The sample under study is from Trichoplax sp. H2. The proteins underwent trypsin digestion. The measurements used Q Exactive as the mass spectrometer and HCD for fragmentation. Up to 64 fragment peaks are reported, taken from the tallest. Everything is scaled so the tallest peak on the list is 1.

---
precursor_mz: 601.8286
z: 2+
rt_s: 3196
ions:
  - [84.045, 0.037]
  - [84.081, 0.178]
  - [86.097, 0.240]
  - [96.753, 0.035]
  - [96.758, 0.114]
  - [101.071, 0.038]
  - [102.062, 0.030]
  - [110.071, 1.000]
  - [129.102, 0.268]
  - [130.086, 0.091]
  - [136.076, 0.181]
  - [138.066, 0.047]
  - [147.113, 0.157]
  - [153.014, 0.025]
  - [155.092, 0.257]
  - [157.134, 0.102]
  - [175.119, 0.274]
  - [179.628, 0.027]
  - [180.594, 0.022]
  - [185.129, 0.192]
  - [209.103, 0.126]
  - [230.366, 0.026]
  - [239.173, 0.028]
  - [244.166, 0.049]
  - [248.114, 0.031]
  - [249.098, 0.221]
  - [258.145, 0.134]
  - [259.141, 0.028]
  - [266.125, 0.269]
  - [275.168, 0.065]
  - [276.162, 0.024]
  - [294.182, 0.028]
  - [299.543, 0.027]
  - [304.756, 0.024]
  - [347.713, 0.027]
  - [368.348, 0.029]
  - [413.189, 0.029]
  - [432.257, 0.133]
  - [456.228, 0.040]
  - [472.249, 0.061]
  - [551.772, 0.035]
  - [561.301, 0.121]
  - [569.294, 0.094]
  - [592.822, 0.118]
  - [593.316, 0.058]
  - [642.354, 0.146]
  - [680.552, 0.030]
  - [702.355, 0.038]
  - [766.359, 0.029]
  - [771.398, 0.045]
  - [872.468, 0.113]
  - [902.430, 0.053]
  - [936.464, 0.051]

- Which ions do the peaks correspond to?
  175.119 = y1+, 432.257 = y4+, 561.301 = y5+, 185.129 = b2+, 642.354 = b6+, 771.398 = b7+, 259.141 = y2-NH3+, 902.430 = y8-NH3+, 157.134 = a2+, 592.822 = parent-H2O++, 593.316 = parent-NH3++, 258.145 = internal-AVS, 84.045 = immonium E-H2O, 86.097 = immonium L/I

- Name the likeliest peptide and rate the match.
  1) IAVSRDEGVTR, 0.99

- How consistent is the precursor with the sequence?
  We calculate m/z 601.8280, so the error is +1.0 ppm.